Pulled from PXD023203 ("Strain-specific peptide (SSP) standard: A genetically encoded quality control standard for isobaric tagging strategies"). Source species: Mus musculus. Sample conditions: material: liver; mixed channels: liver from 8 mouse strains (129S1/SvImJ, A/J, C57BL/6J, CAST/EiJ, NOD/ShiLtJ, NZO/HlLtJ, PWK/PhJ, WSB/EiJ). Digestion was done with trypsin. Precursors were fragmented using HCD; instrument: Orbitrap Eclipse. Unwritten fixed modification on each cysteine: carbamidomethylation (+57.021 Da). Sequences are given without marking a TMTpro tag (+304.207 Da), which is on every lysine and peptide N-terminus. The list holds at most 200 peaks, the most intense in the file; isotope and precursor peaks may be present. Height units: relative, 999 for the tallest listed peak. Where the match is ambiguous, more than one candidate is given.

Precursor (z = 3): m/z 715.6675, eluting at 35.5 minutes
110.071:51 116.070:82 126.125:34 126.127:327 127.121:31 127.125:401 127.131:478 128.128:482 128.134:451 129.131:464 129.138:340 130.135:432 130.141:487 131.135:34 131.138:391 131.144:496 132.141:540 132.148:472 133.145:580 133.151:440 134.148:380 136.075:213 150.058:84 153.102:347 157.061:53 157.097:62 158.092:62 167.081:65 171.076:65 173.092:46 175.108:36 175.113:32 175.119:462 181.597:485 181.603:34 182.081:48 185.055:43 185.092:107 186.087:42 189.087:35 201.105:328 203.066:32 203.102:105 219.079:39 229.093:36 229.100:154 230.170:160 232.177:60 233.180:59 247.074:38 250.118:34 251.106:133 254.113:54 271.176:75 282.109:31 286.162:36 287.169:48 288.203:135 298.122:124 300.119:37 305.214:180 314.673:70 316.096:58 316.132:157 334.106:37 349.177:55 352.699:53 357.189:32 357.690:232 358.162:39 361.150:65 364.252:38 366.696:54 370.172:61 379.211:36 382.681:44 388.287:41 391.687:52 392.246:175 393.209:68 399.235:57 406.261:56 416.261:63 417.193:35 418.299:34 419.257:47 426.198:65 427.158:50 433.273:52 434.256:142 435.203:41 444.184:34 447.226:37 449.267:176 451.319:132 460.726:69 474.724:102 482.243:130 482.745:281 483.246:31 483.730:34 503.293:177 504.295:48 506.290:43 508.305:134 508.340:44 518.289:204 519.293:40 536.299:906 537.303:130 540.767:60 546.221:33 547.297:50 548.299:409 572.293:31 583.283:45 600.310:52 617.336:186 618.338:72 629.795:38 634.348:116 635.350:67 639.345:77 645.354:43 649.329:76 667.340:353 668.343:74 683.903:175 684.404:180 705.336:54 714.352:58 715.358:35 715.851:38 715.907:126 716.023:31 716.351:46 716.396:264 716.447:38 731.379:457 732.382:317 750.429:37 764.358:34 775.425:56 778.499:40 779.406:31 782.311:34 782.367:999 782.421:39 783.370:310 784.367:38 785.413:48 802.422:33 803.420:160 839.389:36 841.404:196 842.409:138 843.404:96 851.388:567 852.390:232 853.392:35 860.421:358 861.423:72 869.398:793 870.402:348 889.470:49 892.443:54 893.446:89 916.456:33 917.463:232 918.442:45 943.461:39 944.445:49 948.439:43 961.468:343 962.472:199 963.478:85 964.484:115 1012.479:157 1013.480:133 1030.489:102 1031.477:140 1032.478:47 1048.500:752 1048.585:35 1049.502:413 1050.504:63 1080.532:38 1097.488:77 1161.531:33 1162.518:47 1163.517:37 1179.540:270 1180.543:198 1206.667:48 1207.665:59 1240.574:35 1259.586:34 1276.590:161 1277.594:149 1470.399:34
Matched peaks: 175.119 -> y1 +R, 288.203 -> y2 +L, 416.261 -> y3 +Q, 503.293 -> y4 +S, 617.336 -> y5 +N, 731.379 -> y6 +N, 860.421 -> y7 +E, 961.468 -> y8 +T, 1048.500 -> y9 +S, 1179.540 -> y10 +M, 1276.590 -> y11 +P, 392.246 -> b1 +S, 449.267 -> b2 +G, 536.299 -> b3 +S, 667.340 -> b4 +M, 782.367 -> b5 +D, 869.398 -> b6 +S, 1097.488 -> b8 +PM, 158.092 -> y1-NH3, 271.176 -> y2-NH3, 399.235 -> y3-NH3, 600.310 -> y5-NH3, 357.189 -> y6-H2O^2, 943.461 -> y8-H2O, 944.445 -> y8-NH3, 1030.489 -> y9-H2O, 1031.477 -> y9-NH3, 1161.531 -> y10-H2O, 1162.518 -> y10-NH3, 629.795 -> y11-H2O^2, 518.289 -> b3-H2O, 649.329 -> b4-H2O, 764.358 -> b5-H2O, 851.388 -> b6-H2O, 948.439 -> b7-H2O, 364.252 -> a1, 508.305 -> a3, 639.345 -> a4, 841.404 -> a6, 157.097 -> int(SP-CO), 167.081 -> int(SP-H2O), 171.076 -> int(ST-H2O), 185.055 -> int(DS-H2O), 185.092 -> int(SP), 189.087 -> int(ST), 201.105 -> int(PM-CO), 203.066 -> int(DS), 219.079 -> int(SM), 229.093 -> int(NN), 229.100 -> int(PM), 247.074 -> int(MD), 282.109 -> int(DSP-H2O), 298.122 -> int(SPM-H2O), 300.119 -> int(DSP), 316.096 -> int(SMD-H2O), 316.132 -> int(SPM), 334.106 -> int(SMD), 444.184 -> int(NNSQ), 546.221 -> int(PMSTE), 305.214 -> tag ion, 126.125 -> reporter, 126.127 -> reporter, 127.121 -> reporter, 127.125 -> reporter, 127.131 -> reporter, 128.128 -> reporter, 128.134 -> reporter, 129.131 -> reporter, 129.138 -> reporter, 130.135 -> reporter, 130.141 -> reporter, 131.135 -> reporter, 131.138 -> reporter, 131.144 -> reporter, 132.141 -> reporter, 132.148 -> reporter, 133.145 -> reporter, 133.151 -> reporter, 134.148 -> reporter, 504.295 -> y4 iso1, 519.293 -> b3-H2O iso1, 537.303 -> b3 iso1, 618.338 -> y5 iso1, 668.343 -> b4 iso1, 732.382 -> y6 iso1, 783.370 -> b5 iso1, 784.367 -> b5 iso2, 842.409 -> a6 iso1, 852.390 -> b6-H2O iso1, 853.392 -> b6-H2O iso2, 861.423 -> y7 iso1, 870.402 -> b6 iso1, 962.472 -> y8 iso1, 963.478 -> y8 iso2, 1032.478 -> y9-NH3 iso1, 1049.502 -> y9 iso1, 1050.504 -> y9 iso2, 1163.517 -> y10-NH3 iso1, 1180.543 -> y10 iso1, 1277.594 -> y11 iso1
Candidate: SGSMDSPMSTENNSQLR
Probability correct: 99%
Modifications: only the fixed ones
Molecular formula: C78[13C]7H142N24[15N]2O34S2
Calculated mass: 2143.9799 Da
Intensity explained: 72%
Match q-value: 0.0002
Residues the ladder does not order: none